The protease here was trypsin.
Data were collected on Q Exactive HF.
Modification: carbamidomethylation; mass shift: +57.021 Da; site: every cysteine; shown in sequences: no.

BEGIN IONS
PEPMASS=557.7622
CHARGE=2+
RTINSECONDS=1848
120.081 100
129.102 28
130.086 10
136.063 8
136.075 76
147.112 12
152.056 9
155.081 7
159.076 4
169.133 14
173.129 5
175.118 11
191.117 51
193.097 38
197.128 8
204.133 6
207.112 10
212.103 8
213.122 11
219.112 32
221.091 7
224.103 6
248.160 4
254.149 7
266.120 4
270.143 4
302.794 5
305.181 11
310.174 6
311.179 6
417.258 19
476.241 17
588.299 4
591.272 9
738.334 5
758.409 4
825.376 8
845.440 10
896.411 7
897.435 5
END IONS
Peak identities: y1 +K (147.112), y2 +G (204.133), y3 +T (305.181), y5 +GN (476.241), y6 +D (591.272), y7 +F (738.334), y8 +S (825.376), y9 +A (896.411), b2 +AF (219.112), y1-H2O (129.102), y1-NH3 (130.086), a2 (191.117), internal AS (159.076), F immonium (120.081)
Interpretation: AFASFDGNTGK
Confidence in the match: confident, 99%
PTMs: none
Error: +0.7 ppm
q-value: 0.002
Neutral mass: 1113.510 Da
Stretches of unproven order: A1-F2, G7-N8